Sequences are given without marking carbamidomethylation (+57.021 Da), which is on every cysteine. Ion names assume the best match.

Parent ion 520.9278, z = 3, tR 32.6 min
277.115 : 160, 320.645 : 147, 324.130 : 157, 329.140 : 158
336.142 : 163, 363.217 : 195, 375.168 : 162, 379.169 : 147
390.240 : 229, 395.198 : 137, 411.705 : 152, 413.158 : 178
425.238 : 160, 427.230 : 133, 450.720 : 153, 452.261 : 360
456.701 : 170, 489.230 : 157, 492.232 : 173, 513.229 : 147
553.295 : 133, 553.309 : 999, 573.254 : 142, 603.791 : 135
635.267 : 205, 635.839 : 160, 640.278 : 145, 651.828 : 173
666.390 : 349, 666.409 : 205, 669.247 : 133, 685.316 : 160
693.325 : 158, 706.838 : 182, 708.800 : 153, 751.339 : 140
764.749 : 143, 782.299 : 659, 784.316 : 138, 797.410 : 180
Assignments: y4 at 452.261 | y5 at 553.309 | y6 at 666.390 | y7++ at 390.240 | b6 at 782.299
Assignment: LM[+15.9949]EDYNLITAHPK
Estimated probability: 90%
Mods: oxidation on M2 | Calculated monoisotopic mass: 1559.7654 Da | Precursor error: -2.4 ppm | Matched intensity: 32% | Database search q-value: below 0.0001 | From protein: ATP-grasp domain-containing protein (D1632_02835, A0A3M7LH62) | Observed mass: 1559.762 Da | Stretches of unproven order: L1-N6, A10-K13

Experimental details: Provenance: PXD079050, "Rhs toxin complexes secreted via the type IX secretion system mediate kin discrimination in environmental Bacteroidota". In terms of species, the sample is from Chryseobacterium nematophagum. Conditions of this sample: material: culture supernatant (secreted proteins); time: overnight culture; extract: TCA precipitation. The peptides result from digestion with trypsin. Tandem mass spectra were obtained on timsTOF HT.